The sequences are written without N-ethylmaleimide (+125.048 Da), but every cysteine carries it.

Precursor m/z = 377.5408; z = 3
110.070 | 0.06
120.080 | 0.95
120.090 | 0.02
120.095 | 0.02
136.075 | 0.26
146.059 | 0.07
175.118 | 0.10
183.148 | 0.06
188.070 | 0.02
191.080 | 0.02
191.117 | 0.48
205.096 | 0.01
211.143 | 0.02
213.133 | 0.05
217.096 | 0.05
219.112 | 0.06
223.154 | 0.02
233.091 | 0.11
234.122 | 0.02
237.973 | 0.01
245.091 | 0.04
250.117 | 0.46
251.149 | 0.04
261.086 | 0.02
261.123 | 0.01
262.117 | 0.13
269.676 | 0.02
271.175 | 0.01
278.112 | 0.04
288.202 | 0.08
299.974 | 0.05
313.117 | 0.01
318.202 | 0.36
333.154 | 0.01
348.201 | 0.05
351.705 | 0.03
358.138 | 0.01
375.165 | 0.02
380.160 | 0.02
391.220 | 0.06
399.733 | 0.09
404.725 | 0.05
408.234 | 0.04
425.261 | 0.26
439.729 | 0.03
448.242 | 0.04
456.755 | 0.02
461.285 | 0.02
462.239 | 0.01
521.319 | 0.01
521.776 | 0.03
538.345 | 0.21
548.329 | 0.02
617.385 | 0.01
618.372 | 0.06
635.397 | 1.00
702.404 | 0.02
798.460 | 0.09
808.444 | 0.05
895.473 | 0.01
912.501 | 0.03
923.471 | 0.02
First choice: AFNYPLHIR (high)
Formula: C54H79N15O12; Share of listed intensity explained: 88%; Bond coverage: 7 of 8; Neutral mass: 1129.601 Da
Peak annotations:
110.070 | 0.06 "immonium H"
120.080 | 0.95 "immonium F"
120.090 | 0.02 "?"
120.095 | 0.02 "?"
136.075 | 0.26 "immonium Y"
146.059 | 0.07 "?"
175.118 | 0.10 "y1"
183.148 | 0.06 "int. PL-CO"
188.070 | 0.02 "?"
191.080 | 0.02 "?"
191.117 | 0.48 "a2"
205.096 | 0.01 "?"
211.143 | 0.02 "int. PL"
213.133 | 0.05 "y3²⁺"
217.096 | 0.05 "?"
219.112 | 0.06 "b2"
223.154 | 0.02 "int. LH-CO"
233.091 | 0.11 "?"
234.122 | 0.02 "int. FN-CO"
237.973 | 0.01 "?"
245.091 | 0.04 "?"
250.117 | 0.46 "int. NY-CO"
251.149 | 0.04 "int. LH"
261.086 | 0.02 "?"
261.123 | 0.01 "int. YP"
262.117 | 0.13 "int. FN"
269.676 | 0.02 "y4²⁺"
271.175 | 0.01 "y2-NH3"
278.112 | 0.04 "int. NY"
288.202 | 0.08 "y2"
299.974 | 0.05 "?"
313.117 | 0.01 "?"
318.202 | 0.36 "y5²⁺"
333.154 | 0.01 "b3"
348.201 | 0.05 "int. PLH"
351.705 | 0.03 "?"
358.138 | 0.01 "?"
375.165 | 0.02 "int. NYP"
380.160 | 0.02 "?"
391.220 | 0.06 "y6-NH3²⁺"
399.733 | 0.09 "y6²⁺"
404.725 | 0.05 "?"
408.234 | 0.04 "y3-NH3"
425.261 | 0.26 "y3"
439.729 | 0.03 "?"
448.242 | 0.04 "y7-NH3²⁺"
456.755 | 0.02 "y7²⁺"
461.285 | 0.02 "int. PLHI"
462.239 | 0.01 "?"
521.319 | 0.01 "y4-NH3"
521.776 | 0.03 "y8-NH3²⁺"
538.345 | 0.21 "y4"
548.329 | 0.02 "?"
617.385 | 0.01 "?"
618.372 | 0.06 "y5-NH3"
635.397 | 1.00 "y5"
702.404 | 0.02 "?"
798.460 | 0.09 "y6"
808.444 | 0.05 "?"
895.473 | 0.01 "y7-NH3"
912.501 | 0.03 "y7"
923.471 | 0.02 "?"

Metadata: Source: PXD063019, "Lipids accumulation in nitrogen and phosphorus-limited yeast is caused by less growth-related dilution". Species listed for the study: Yarrowia lipolytica and Rhodotorula toruloides. Conditions of this sample: strain: IFO0880; material: cells; method: label-free data-dependent acquisition, Orbitrap Fusion Lumos. The proteins were cleaved with trypsin. Acquired with HCD fragmentation.